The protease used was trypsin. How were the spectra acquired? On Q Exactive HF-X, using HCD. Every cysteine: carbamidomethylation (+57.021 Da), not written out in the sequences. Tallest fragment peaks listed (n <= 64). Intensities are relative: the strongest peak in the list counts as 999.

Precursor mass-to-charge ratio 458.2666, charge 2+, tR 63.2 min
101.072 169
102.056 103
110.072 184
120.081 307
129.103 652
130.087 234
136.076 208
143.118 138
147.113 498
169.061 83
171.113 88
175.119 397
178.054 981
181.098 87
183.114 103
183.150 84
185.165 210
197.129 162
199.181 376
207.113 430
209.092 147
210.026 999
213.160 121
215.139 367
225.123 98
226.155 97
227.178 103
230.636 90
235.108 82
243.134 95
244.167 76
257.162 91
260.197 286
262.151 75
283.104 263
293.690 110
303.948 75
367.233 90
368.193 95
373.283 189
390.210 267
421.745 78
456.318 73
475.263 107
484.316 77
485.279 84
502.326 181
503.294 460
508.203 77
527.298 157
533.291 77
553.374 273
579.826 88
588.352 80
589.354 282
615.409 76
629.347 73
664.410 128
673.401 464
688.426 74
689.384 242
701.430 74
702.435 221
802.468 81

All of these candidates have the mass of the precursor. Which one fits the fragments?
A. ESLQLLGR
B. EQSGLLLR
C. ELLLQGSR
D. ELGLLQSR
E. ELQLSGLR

D = ELGLLQSR. Matching b and y ions: 2 for A, 1 for B, 4 for C, 6 for D and 3 for E.

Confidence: 99%
Assignments:
175.12: y1
262.15: y2
390.21: y3
503.29: y4
673.40: y6
243.13: b2
485.28: y4-H2O
225.12: b2-H2O
102.06: a1
215.14: a2
101.07: imm. Q